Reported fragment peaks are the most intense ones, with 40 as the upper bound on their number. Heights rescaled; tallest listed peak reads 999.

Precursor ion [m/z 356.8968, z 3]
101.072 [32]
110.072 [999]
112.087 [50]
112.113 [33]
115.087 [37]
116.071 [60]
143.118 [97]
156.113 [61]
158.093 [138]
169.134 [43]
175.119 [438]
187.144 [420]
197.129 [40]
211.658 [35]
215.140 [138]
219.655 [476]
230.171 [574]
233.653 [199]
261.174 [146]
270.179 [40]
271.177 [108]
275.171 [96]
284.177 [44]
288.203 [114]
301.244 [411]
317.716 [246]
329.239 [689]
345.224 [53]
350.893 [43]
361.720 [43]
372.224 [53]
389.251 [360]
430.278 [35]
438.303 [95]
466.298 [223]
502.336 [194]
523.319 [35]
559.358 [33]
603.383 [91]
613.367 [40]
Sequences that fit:
  (+229.16)-VHTLTLR | 0.99
Mods: a TMT 6/10/11-plex tag on the N-terminus
Elemental formula: C45[13C]4H86N13[15N]O12
Calculated mass: 1067.6654 Da
Precursor mass error: +2.9 ppm
Explained intensity: 79%
Bonds covered: 6 of 6
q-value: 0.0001
Source protein: Titin (Ttn, A2ASS6)
Protein positions: 14038-14044
Order not fixed by the main ion series: none
Assignments: 110.072 imm(H), 112.087 imm(R-NH3), 158.093 y1-NH3, 175.119 y1, 187.144 int(TL-CO), 197.129 int(TL-H2O), 215.140 int(TL), 230.171 tag ion, 233.653 b2++, 271.177 y2-NH3, 275.171 b3-H2O++, 284.177 b3++, 288.203 y2, 301.244 a1, 329.239 b1, 350.893 parent-H2O+++, 361.720 y6-H2O++, 372.224 y3-NH3, 389.251 y3, 438.303 a2, 466.298 b2, 502.336 y4, 603.383 y5

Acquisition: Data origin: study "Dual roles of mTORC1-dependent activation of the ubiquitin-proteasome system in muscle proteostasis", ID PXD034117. Source organism: Mus musculus. Recorded for this sample: material: skeletal muscle. The digestion used trypsin. The data come from Q Exactive HF.